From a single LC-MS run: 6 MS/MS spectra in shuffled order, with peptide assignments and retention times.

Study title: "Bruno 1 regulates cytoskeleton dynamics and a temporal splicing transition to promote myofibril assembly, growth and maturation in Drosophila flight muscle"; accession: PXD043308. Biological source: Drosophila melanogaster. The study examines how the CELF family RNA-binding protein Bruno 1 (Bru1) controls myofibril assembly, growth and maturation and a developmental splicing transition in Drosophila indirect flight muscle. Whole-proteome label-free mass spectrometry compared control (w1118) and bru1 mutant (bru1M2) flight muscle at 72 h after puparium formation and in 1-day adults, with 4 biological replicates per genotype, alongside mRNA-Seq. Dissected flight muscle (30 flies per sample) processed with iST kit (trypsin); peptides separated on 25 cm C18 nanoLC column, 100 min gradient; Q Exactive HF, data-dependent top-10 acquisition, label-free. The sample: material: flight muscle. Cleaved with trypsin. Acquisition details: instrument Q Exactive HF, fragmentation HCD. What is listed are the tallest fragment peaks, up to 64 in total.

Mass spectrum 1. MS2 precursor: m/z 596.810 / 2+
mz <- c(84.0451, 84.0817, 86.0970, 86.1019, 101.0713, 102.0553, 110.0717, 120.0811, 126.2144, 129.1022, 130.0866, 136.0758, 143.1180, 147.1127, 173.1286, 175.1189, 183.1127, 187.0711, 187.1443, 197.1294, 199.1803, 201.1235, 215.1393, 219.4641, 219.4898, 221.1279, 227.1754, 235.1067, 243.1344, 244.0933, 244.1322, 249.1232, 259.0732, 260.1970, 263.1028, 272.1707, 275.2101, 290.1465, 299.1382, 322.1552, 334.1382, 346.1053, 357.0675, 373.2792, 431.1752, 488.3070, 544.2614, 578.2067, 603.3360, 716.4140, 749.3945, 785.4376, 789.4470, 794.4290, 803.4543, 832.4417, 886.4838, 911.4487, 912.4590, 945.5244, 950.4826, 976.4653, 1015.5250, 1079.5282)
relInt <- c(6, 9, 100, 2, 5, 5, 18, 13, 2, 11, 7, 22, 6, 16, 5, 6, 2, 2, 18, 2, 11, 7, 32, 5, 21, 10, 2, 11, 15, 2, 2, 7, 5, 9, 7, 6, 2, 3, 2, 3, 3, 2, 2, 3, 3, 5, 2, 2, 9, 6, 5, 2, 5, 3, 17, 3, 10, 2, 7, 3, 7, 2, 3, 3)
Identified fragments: {"y1+": 147.1127, "y2+": 260.1970, "y3+": 373.2792, "y4+": 488.3070, "y5+": 603.3360, "y6+": 716.4140, "y7+": 803.4543, "y8+": 950.4826, "y9+": 1079.5282, "b2+": 243.1344, "y1-H2O+": 129.1022, "y1-NH3+": 130.0866, "y7-H2O+": 785.4376, "y8-CH4SO+": 886.4838, "y9-CH4SO+": 1015.5250, "a2+": 215.1393, "internal SL-CO": 173.1286, "internal SL-H2O": 183.1127, "internal II-CO": 199.1803, "internal SL": 201.1235, "internal II": 227.1754, "internal SLDD": 431.1752, "Imm-E-H2O": 84.0451, "Imm-K-NH3": 84.0817, "Imm-L/I": 86.0970, "Imm-E": 102.0553}
Top hit: IEM[Oxidation]SLDDIIK
How sure: very high, 99%
Not ruled out: -
tR = 55.1 min

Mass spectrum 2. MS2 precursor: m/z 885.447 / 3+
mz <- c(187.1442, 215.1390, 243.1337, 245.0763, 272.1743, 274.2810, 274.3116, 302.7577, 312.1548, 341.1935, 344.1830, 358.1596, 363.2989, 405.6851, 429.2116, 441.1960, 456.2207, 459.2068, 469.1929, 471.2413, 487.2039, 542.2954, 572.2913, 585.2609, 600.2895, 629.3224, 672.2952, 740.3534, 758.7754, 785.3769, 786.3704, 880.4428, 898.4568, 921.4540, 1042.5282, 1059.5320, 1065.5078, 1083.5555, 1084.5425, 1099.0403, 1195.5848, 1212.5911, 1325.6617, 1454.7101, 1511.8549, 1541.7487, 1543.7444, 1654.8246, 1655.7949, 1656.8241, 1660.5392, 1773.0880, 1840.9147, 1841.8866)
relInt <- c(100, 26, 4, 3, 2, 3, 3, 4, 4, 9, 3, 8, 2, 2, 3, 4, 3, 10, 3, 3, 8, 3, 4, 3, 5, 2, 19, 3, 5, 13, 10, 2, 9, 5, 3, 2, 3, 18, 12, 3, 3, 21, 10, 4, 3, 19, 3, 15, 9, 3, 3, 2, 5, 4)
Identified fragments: {"y3+": 341.1935, "y4+": 456.2207, "y5+": 585.2609, "y6+": 672.2952, "y7+": 785.3769, "y8+": 898.4568, "y10+": 1083.5555, "y11+": 1212.5911, "y12+": 1325.6617, "y13+": 1454.7101, "y14+": 1541.7487, "y15+": 1654.8246, "y16+": 1840.9147, "b2+": 215.1390, "b3+": 344.1830, "b4+": 459.2068, "b5+": 572.2913, "y8-H2O+": 880.4428, "b4-H2O+": 441.1960, "a2+": 187.1442, "internal IE": 243.1337, "internal ED": 245.0763, "internal IED": 358.1596, "internal ELW": 429.2116, "internal IEDI": 471.2413, "internal EDIE": 487.2039, "internal IELW": 542.2954}
Top hit: TIEDIELWLSEIEGQLLSEDHGK
How sure: very high, 99%
Not ruled out: -
tR = 94.3 min

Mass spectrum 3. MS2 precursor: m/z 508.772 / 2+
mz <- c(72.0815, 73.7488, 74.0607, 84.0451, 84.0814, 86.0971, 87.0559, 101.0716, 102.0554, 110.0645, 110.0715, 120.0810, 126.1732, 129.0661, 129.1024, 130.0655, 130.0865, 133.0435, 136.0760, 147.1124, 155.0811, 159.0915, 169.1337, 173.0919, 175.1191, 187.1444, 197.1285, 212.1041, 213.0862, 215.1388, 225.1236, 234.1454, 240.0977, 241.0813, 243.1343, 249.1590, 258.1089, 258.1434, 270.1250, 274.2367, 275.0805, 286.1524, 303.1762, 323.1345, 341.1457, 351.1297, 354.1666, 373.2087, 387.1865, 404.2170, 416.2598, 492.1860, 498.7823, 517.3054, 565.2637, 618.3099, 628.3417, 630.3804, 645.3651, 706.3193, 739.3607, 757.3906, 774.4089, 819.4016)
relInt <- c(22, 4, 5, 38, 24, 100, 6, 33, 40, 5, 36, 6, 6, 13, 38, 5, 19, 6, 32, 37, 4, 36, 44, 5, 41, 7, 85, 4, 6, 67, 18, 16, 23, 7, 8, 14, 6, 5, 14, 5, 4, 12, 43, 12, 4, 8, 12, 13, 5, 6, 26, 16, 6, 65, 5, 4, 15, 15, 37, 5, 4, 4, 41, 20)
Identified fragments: {"y1+": 175.1191, "y2+": 303.1762, "y3+": 416.2598, "y4+": 517.3054, "y5+": 645.3651, "y6+": 774.4089, "b2+": 243.1343, "y2-NH3+": 286.1524, "y5-NH3+": 628.3417, "y6-NH3+": 757.3906, "b2-H2O+": 225.1236, "b3-H2O+": 354.1666, "a1+": 102.0554, "a2+": 215.1388, "internal EQ-H2O": 240.0977, "internal EQ": 258.1089, "Imm-T": 74.0607, "Imm-E-H2O": 84.0451, "Imm-L/I": 86.0971, "Imm-Q": 101.0716}
Top hit: ELEQTIQR
How sure: very high, 99%
Not ruled out: -
tR = 35.6 min

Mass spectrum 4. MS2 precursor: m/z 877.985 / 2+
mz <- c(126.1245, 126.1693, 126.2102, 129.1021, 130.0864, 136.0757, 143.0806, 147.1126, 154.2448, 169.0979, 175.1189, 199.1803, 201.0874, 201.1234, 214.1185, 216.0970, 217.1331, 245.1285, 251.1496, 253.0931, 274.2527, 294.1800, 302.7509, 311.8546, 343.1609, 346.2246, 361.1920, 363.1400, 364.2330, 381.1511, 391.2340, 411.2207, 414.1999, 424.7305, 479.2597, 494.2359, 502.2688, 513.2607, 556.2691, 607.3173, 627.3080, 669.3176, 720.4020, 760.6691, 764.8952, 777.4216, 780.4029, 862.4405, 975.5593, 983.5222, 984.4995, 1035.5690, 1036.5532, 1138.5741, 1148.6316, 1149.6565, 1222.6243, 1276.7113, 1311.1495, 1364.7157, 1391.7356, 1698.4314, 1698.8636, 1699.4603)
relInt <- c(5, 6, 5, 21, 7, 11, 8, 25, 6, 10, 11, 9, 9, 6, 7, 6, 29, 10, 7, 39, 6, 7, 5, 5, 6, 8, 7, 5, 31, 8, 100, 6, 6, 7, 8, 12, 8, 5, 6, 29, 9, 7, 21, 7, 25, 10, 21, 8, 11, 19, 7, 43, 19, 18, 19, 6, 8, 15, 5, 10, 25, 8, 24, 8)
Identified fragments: {"y1+": 147.1126, "y2+": 294.1800, "y3+": 391.2340, "y6+": 780.4029, "y9+": 1035.5690, "y10+": 1148.6316, "y11+": 1276.7113, "y12+": 1391.7356, "y13++": 764.8952, "b3+": 364.2330, "b4+": 479.2597, "b5+": 607.3173, "b6+": 720.4020, "b7+": 777.4216, "b9+": 975.5593, "b12+": 1364.7157, "y1-H2O+": 129.1021, "y1-NH3+": 130.0864, "y4-NH3+": 502.2688, "y7-NH3+": 862.4405, "b3-H2O+": 346.2246, "a2+": 199.1803, "internal VN": 214.1185, "internal PF-CO": 217.1331, "internal PF": 245.1285, "internal LH": 251.1496, "internal HD": 253.0931, "internal HDQ": 381.1511, "internal DQLG": 414.1999, "internal LHDQ": 494.2359}
Top hit: LLHDQLGVVNFQPFK
How sure: very high, 99%
Not ruled out: -
tR = 63.6 min

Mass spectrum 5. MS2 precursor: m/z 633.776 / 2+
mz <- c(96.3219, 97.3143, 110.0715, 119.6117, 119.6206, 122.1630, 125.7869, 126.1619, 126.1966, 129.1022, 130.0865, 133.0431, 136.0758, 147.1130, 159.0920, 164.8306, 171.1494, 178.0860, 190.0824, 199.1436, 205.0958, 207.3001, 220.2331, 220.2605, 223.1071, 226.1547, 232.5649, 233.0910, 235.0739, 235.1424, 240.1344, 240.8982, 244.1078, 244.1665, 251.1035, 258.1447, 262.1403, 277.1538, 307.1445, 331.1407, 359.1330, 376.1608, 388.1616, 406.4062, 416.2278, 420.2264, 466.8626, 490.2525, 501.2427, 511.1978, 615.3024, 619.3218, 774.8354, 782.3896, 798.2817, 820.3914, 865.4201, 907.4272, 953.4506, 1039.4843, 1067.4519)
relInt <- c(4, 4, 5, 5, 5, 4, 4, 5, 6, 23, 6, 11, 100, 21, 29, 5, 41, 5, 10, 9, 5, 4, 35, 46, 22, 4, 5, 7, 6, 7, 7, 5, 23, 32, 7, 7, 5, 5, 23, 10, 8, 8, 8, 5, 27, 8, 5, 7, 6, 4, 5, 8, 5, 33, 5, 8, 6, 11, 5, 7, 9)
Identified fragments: {"y1+": 147.1130, "y2+": 307.1445, "y3+": 420.2264, "y5+": 619.3218, "y6+": 782.3896, "b2+": 251.1035, "y1-H2O+": 129.1022, "y1-NH3+": 130.0865, "y7-CH4SO+": 865.4201, "y9-CH4SO+": 1039.4843, "b2-H2O+": 233.0910, "a2+": 223.1071, "Imm-C(cam)": 133.0431, "Imm-Y": 136.0758}
Top hit: YSSM[Oxidation]YAQLC[Carbamidomethyl]K
How sure: very high, 99%
Not ruled out: -
tR = 41.2 min

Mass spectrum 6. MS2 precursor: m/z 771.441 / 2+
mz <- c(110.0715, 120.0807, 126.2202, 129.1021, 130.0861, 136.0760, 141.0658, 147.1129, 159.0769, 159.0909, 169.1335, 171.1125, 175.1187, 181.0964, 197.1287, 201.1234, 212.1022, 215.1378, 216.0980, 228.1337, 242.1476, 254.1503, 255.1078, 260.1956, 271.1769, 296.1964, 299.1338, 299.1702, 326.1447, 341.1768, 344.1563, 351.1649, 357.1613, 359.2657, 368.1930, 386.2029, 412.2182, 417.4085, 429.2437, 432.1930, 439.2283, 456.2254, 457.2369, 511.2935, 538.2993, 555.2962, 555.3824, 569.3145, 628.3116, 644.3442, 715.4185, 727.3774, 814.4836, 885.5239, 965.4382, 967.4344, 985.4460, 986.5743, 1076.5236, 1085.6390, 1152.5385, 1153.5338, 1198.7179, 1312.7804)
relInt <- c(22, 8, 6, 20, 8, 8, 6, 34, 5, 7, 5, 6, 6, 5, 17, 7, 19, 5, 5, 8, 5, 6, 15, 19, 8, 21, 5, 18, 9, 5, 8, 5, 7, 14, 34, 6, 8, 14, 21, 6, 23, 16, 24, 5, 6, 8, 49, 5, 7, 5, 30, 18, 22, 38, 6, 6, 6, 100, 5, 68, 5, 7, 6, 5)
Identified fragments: {"y1+": 147.1129, "y2+": 260.1956, "y3+": 359.2657, "y5+": 555.3824, "y6+": 715.4185, "y7+": 814.4836, "y8+": 885.5239, "y9+": 986.5743, "y10+": 1085.6390, "y11+": 1198.7179, "y13+": 1312.7804, "b2+": 159.0769, "b5+": 344.1563, "b6+": 457.2369, "y1-H2O+": 129.1021, "y1-NH3+": 130.0861, "b2-H2O+": 141.0658, "b3-H2O+": 212.1022, "b5-H2O+": 326.1447, "b6-H2O+": 439.2283, "b7-H2O+": 538.2993, "a6+": 429.2437, "internal PV-CO": 169.1335, "internal GL": 171.1125, "internal PV": 197.1287, "internal VT": 201.1234, "internal SAG": 216.0980, "internal GGL": 228.1337, "internal PVV": 296.1964, "internal AGGL": 299.1702, "internal VC[Carbamidomethyl]P": 357.1613, "internal TAVC[Carbamidomethyl]": 432.1930, "internal VC[Carbamidomethyl]PV": 456.2254}
Top hit: ASAGGLVTAVC[Carbamidomethyl]PVVIK
How sure: very high, 99%
Not ruled out: -
tR = 59.1 min